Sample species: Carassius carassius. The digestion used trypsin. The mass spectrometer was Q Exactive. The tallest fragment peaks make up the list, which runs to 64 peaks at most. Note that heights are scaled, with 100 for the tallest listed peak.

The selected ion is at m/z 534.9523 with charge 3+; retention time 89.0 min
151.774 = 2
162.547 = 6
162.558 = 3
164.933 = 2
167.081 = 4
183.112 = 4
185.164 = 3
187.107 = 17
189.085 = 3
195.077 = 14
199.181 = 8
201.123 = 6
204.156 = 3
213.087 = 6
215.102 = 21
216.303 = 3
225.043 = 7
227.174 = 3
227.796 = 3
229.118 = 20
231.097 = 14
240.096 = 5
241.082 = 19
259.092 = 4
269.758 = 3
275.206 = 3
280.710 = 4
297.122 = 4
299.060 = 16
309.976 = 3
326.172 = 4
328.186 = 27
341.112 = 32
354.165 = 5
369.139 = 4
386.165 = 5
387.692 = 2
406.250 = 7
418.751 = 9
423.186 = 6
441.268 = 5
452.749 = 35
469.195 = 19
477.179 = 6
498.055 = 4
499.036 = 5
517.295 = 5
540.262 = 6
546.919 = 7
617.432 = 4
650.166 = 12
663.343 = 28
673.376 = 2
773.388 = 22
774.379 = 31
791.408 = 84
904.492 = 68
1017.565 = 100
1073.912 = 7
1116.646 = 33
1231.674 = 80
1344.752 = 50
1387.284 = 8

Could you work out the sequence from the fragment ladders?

The precursor has m/z 534.9523 and charge 3+, which gives a neutral mass of 1601.835 Da.

The y-ion series, read from the C-terminus, with a start of 19.018 (water plus a proton):
y2 275.206: +256.188 = a gap consistent with K + K
y3 406.250: +131.044 = M
y5 663.343: +257.093 = a gap consistent with C(+57.02) + P, or E + Q
y6 791.408: +128.065 = Q
y7 904.492: +113.084 = L/I
y8 1017.565: +113.073 = L/I
y9 1116.646: +99.081 = V
y10 1231.674: +115.028 = D
y11 1344.752: +113.078 = L/I
Beyond the last y ion, up to the whole peptide (MH+): 258.09 = a gap consistent with E + E

Reading, N- to C-terminus: <258.09>LDVLLQ<257.093>M<256.188> (unresolved stretches are given as masses). Read L as L or I.

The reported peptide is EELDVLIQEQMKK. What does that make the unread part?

258.09 = EE (calculated 258.085)
257.093 = EQ (calculated 257.101)
256.188 = KK (calculated 256.190)
Calculated mass 1601.833 Da; observed 1601.835 Da.

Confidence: firm
Ion assignments: int. DV-CO 187.11; int. LI-CO 199.18; int. LD-CO 201.12; int. DV 215.10; int. LI 227.17; int. LD 229.12; a2 231.10; b2-H2O 241.08; b2 259.09; y2 275.21; int. LDV 328.19; b3-H2O 354.17; int. QEQ 386.17; y6-NH3++ 387.69; y3 406.25; int. LDVL 441.27; y7++ 452.75; b4-H2O 469.20; y5 663.34; y6-H2O 773.39; y6-NH3 774.38; y6 791.41; y7 904.49; y8 1017.57; y9 1116.65; y10 1231.67; y11 1344.75